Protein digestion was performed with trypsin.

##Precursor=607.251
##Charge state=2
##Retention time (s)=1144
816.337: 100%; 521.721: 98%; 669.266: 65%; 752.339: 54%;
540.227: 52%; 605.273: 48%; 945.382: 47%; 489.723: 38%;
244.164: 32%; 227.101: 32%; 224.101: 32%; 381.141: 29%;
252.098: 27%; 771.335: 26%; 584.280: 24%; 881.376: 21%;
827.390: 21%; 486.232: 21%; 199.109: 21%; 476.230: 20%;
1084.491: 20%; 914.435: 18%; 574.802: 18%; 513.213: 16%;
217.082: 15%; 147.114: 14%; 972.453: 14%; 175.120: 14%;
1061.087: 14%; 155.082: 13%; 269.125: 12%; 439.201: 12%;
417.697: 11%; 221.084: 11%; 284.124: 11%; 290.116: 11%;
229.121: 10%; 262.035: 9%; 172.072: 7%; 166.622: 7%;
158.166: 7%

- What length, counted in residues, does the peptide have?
  10 residues in total.

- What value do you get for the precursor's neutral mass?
  Result 1212.487 Da; calc: (m/z − 1.00728) × 2.

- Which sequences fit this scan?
  NGPEFEAM[+15.9949]M[+15.9949]R
ID confidence: high
Could also be: none in contention

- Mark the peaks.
  816.337 = y(6) | 521.721 = y(8)^2 | 669.266 = y(5) | 752.339 = y(6)-64 | 540.227 = y(4) | 605.273 = y(5)-64 | 945.382 = y(7) | 489.723 = y(8)-64^2 | 227.101 = internal PE | 381.141 = b(4)-17 | 252.098 = b(3)-17 | 199.109 = internal PE-28 | 476.230 = y(4)-64 | 513.213 = y(8)-17^2 | 175.120 = y(1) | 155.082 = internal GP | 269.125 = b(3) | 284.124 = internal GPE | 172.072 = b(2)

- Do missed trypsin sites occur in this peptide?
  No, none.

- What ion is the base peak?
  You are looking at y(6) at m/z 816.337, which corresponds to the last 6 residues (FEAMMR), charge 1+.